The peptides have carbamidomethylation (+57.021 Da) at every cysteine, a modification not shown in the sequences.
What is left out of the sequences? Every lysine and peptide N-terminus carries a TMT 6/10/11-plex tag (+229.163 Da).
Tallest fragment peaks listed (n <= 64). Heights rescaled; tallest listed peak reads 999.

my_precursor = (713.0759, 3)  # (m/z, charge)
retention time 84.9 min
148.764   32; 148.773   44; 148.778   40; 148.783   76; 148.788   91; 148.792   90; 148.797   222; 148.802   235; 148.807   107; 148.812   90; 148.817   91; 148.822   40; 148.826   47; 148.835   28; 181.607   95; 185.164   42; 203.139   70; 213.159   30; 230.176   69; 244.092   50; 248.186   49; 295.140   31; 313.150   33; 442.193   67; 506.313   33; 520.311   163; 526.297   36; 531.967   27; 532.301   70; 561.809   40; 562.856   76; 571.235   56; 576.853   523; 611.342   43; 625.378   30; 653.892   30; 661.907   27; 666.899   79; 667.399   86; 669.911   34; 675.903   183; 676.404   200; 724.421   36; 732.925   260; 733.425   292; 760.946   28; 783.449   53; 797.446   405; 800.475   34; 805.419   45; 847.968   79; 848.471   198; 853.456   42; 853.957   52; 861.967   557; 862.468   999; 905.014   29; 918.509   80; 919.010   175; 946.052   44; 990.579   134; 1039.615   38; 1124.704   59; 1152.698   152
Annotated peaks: 203.139 y2 +IA, 1039.615 b8, 520.311 b8^2, 1152.698 b9 +I, 576.853 b9^2, 625.378 b10^2 +P, 675.903 b11^2 +T, 732.925 b12^2 +N, 797.446 b13^2 +E, 861.967 b14^2 +E, 918.509 b15^2 +L, 666.899 b11-H2O^2, 853.456 b14-NH3^2, 1124.704 a9, 295.140 internal PTN-H2O, 313.150 internal PTN, 442.193 internal PTNE, 571.235 internal PTNEE, 667.399 b11-H2O^2 isotope, 676.404 b11^2 isotope, 733.425 b12^2 isotope, 853.957 b14-NH3^2 isotope, 862.468 b14^2 isotope, 919.010 b15^2 isotope
Suggested sequence: EGTRPAVVIPTNEELVIA [very high]
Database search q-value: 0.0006
Source protein: Acetate kinase (ackA, P0A6A5)
Protein's organism: Escherichia coli
Measured neutral mass: 2136.206 Da

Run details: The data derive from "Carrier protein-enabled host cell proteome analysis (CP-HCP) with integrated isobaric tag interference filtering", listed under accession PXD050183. Species: Escherichia coli. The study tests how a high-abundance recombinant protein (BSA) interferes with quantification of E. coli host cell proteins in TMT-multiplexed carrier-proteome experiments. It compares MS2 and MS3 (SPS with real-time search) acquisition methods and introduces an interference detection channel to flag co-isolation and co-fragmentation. The sample: strain: DH5-alpha; material: cell lysate digest; medium: LB broth. Enzyme used for proteolysis: trypsin. Acquisition: HCD on Orbitrap Fusion.